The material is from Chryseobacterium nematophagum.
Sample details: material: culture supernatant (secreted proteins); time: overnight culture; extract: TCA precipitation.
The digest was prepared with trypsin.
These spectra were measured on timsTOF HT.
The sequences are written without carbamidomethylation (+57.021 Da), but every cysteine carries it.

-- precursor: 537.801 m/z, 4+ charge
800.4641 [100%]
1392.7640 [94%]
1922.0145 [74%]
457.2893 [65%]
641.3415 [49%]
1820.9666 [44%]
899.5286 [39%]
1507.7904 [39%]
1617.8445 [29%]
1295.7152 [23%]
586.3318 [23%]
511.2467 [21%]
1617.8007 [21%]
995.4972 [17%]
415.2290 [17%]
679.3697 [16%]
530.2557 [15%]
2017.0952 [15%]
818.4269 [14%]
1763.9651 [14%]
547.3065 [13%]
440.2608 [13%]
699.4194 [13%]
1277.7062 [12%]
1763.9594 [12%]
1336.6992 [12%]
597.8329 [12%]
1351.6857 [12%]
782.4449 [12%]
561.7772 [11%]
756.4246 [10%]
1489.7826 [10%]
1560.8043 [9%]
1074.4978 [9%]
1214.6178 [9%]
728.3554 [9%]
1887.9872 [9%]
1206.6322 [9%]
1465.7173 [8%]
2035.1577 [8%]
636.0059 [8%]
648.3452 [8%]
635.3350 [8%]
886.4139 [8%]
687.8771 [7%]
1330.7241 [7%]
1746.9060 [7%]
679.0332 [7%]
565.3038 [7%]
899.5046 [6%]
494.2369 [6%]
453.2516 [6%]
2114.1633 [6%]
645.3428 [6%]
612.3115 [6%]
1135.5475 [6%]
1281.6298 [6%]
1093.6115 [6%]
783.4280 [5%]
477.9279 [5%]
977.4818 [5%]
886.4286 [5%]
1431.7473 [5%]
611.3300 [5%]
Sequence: ILTGKQDPTTGHVTLEPGKR (very strong)
Elemental formula: C93H158N28O30
Protein: Probable ATP-binding protein YbiT (D1631_01175, A0A3M7LGC0)
Residues: 46-65
Organism: Chryseobacterium nematophagum
Residues whose order the peaks leave open: G11-H12, P17-R20
Peak assignments: 415.2290 internal TGKQ, 440.2608 y4-NH3, 457.2893 y4, 494.2369 internal PTTGH, 547.3065 y10(2+), 586.3318 y5, 597.8329 y11(2+), 641.3415 y18(3+), 679.0332 y19(3+), 679.3697 y19(3+) iso1, 687.8771 y13-H2O(2+), 699.4194 y6, 756.4246 b7, 782.4449 y7-H2O, 800.4641 y7, 818.4269 y15(2+), 899.5286 y8, 1093.6115 y10, 1277.7062 y12-H2O, 1295.7152 y12, 1330.7241 b13-H2O, 1392.7640 y13, 1431.7473 b14-H2O, 1489.7826 y14-H2O, 1507.7904 y14, 1617.8445 y15-H2O, 1746.9060 y16-NH3, 1763.9594 y16, 1820.9666 y17, 1922.0145 y18, 2017.0952 y19-H2O